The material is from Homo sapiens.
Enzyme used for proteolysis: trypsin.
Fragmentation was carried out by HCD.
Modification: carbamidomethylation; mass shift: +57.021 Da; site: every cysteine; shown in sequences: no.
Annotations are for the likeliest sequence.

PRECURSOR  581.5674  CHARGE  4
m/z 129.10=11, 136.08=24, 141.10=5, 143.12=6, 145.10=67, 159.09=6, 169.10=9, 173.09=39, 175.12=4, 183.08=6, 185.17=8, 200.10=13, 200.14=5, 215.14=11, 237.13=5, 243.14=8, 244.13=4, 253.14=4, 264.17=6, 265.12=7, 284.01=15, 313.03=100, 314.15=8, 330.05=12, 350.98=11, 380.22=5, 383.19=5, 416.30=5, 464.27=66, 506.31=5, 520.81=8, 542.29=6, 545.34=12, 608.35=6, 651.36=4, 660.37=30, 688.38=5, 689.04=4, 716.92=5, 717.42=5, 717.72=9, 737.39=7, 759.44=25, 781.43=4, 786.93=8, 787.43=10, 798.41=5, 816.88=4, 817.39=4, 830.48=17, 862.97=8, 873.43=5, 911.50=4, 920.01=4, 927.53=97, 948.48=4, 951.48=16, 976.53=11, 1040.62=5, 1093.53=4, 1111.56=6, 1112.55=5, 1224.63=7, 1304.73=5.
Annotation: 927.53 y_8, 145.10 a_2, 464.27 y_8²⁺, 173.09 b_2, 660.37 y_5, 759.44 y_6, 136.08 imm Y, 830.48 y_7, 200.10 internal AQ, 545.34 y_4, 976.53 y_16²⁺, 169.10 internal PA, 717.72 y_18³⁺, 520.81 y_9²⁺, 862.97 y_14²⁺, 314.15 internal AQN, 265.12 internal TY, 264.17 y_4-H2O²⁺, 416.30 y_3, 237.13 internal TY-CO, 717.42 y_12²⁺ M+1, 1040.62 y_9, 716.92 y_12²⁺, 1304.73 y_11, 141.10 internal PA-CO, 380.22 y_6²⁺, 383.19 internal PAVD, 200.14 y_3-NH3²⁺, 175.12 y_1, 244.13 b_3, 781.43 y_13²⁺, 651.36 y_16³⁺
Likeliest peptide: TAAQNLYEKTYLPAVDEKLR
Certainty: 0.99
Modified residues: none
Chemical formula: C104H167N27O33
Calculated monoisotopic mass: 2322.2220 Da
Precursor error: +8.0 ppm
Explained intensity: 62%
Protein match: Apolipoprotein C-II (APOC2, P02655)